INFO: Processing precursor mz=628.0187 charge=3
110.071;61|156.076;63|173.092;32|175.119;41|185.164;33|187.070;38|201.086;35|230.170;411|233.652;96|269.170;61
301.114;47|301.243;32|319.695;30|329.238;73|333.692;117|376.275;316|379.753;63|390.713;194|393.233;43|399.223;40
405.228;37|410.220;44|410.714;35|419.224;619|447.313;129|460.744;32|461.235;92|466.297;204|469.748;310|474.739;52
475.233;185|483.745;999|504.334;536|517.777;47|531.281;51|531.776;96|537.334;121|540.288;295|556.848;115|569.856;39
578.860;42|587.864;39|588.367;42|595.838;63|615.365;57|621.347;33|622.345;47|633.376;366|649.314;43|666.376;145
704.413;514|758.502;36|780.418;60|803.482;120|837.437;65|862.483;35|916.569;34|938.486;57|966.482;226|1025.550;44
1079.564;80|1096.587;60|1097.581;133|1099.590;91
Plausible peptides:
1. [TMT6plex]-VHAENGELVAEGAK[TMT6plex]: 0.99
Modifications: a TMT 6/10/11-plex tag on the N-terminus and a TMT 6/10/11-plex tag on K14
Calculated mass: 1881.0362 Da
Precursor error: -1.0 ppm
Intensity explained: 81%
Bond coverage: 13 of 13
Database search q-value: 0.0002
Neutral mass: 1881.034 Da
Assigned peaks:
483.75,b7(2+)
419.22,b6(2+)
504.33,y3
704.41,y5
230.17,intact tag
633.38,y4
376.28,y1
540.29,b8(2+)
966.48,b7
466.30,b2
390.71,b5(2+)
475.23,b7-NH3(2+)
666.38,b4
447.31,y2
537.33,b3
803.48,y6
333.69,b4(2+)
233.65,b2(2+)
531.78,b8-NH3(2+)
1079.56,b8
329.24,b1
837.44,b6
110.07,immonium H
269.17,b3(2+)
780.42,b5
615.37,y4-H2O
938.49,a7
474.74,b7-H2O(2+)
531.28,b8-H2O(2+)
301.11,internal-ENG
622.35,precursor-NH3(3+)
410.22,b6-H2O(2+)
399.22,internal-GELV
187.07,internal-GE
201.09,internal-AE
410.71,b6-NH3(2+)
916.57,y7
301.24,a1
173.09,internal-AE-CO

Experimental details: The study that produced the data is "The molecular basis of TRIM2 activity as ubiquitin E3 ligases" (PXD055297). The study's record names Homo sapiens and Mus musculus. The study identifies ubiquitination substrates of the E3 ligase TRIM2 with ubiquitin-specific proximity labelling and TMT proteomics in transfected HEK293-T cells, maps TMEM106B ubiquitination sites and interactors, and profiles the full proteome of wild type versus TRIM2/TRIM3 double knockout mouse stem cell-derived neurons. Experimental condition: method: TMT isobaric labelling, high pH reversed-phase fractionation, nanoLC-MS/MS DDA; fraction: fraction 10. Enzyme used for proteolysis: trypsin. Fragmentation technique: HCD.